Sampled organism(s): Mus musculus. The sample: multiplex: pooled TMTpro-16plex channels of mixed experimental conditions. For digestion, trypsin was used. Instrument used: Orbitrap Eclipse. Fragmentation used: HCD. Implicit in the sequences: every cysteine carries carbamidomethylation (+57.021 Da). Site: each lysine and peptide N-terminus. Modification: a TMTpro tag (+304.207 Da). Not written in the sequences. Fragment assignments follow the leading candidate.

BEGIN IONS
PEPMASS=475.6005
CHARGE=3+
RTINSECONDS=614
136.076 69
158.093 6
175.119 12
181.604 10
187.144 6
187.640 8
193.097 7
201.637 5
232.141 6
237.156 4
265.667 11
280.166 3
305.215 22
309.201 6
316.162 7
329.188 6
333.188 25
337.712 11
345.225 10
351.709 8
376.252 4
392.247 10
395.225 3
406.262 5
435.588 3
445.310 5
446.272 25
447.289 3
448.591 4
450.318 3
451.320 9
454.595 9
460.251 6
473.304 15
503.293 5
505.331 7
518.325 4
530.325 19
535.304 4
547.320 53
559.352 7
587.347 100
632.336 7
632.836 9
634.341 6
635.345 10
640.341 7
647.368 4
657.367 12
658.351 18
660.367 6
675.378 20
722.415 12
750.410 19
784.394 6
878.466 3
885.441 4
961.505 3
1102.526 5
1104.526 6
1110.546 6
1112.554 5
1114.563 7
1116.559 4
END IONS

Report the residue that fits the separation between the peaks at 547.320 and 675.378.
The peaks are 128.058 apart, matching glutamine (Q) with residue mass 128.059.

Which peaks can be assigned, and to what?
175.119 [y1], 232.141 [y2], 333.188 [y3], 446.272 [y4], 547.320 [y5], 675.378 [y6], 473.304 [b2], 530.325 [b3], 587.347 [b4], 750.410 [b5], 878.466 [b6], 158.093 [y1-NH3], 316.162 [y3-NH3], 657.367 [y6-H2O], 658.351 [y6-NH3], 329.188 [y6-H2O^2+], 961.505 [b7-H2O], 445.310 [a2], 559.352 [a4], 722.415 [a5], 136.076 [imm. Y], 305.215 [intact tag]

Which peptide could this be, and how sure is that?
PAGGYQTITGR
Confidence: 99%
Other candidates: -

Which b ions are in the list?
b2, b3, b4, b5 and b6.

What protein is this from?
E3 ubiquitin-protein ligase Praja-2 (Pja2, Q80U04), residues 24 to 34.